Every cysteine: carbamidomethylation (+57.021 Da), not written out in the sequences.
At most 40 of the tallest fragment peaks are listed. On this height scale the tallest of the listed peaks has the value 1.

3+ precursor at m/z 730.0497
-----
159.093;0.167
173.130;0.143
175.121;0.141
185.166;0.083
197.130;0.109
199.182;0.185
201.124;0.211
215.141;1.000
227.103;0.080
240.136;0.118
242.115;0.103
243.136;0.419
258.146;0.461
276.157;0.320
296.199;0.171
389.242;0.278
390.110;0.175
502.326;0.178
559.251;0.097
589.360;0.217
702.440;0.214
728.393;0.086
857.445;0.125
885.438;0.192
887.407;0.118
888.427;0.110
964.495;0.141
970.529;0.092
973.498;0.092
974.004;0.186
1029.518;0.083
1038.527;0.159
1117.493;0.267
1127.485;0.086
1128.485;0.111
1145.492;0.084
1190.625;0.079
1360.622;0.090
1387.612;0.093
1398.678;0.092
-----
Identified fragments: 173.130 -> int. LS-CO; 201.124 -> int. LS; 215.141 -> a2; 243.136 -> b2; 258.146 -> y2-H2O; 276.157 -> y2; 389.242 -> y3; 390.110 -> int. CND; 502.326 -> y4; 589.360 -> y5; 702.440 -> y6; 857.445 -> a7; 885.438 -> b7; 964.495 -> y16-H2O^2; 973.498 -> y16^2; 974.004 -> y16^2 isotope; 1029.518 -> y17-NH3^2; 1190.625 -> y10; 1387.612 -> b11
Best candidate: IET[Formyl]ELRDICNDVLSLLEK (0.65); [Formyl]-IETELRDICNDVLSLLEK (0.05)

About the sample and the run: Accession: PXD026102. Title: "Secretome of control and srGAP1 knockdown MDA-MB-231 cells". Sampled organism(s): Homo sapiens. Recorded for this sample: strain: MDA-MB-231; material: conditioned medium (secretome); health: breast cancer; time: 48 h conditioning. The peptides come from proteins digested with trypsin. Note that the instrument was Q Exactive HF.